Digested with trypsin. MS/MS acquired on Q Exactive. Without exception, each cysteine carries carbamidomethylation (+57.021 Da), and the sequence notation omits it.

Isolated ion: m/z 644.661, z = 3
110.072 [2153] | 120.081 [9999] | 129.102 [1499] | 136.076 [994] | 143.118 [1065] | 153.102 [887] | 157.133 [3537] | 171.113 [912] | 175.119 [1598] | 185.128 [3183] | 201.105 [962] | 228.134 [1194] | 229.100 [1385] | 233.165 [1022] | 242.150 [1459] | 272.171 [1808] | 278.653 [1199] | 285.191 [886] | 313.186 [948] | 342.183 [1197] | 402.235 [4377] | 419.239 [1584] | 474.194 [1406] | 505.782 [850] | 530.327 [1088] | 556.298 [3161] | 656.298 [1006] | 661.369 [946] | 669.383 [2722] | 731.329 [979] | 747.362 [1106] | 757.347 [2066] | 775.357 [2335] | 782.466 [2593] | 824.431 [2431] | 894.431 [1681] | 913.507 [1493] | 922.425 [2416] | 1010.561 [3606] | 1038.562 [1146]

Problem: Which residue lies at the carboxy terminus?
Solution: R, that is, arginine.

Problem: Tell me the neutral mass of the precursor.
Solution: First m/z − 1.00728, then × 3: 1930.961 Da.

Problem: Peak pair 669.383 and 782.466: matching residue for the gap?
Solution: Gap of 113.083 observed, consistent with residue mass 113.084 for leucine or isoleucine (L/I).

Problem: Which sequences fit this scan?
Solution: SRDDLSTFPMLLHFPR - high

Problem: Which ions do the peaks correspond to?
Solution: immonium H at 110.072, immonium F at 120.081, y1 at 175.119, internal PM-CO at 201.105, internal PM at 229.100, y2 at 272.171, y4++ at 278.653, internal PML at 342.183, y3 at 419.239, b4 at 474.194, y8++ at 505.782, y4 at 556.298, b6-H2O at 656.298, y5 at 669.383, a7 at 747.362, b7-H2O at 757.347, b7 at 775.357, y6 at 782.466, a8 at 894.431, y7 at 913.507, b8 at 922.425, y8 at 1010.561

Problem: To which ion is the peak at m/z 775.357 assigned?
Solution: m/z 775.357 corresponds to b7, i.e. the first 7 residues (SRDDLST), charge 1+.

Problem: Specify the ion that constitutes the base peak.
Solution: For m/z 120.081, the assignment is immonium F: the immonium ion of phenylalanine.

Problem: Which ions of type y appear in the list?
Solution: y1, y2, y3, y4, y5, y6, y7 and y8.

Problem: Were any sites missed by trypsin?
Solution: Cleavage was missed after R2, for a total of 1.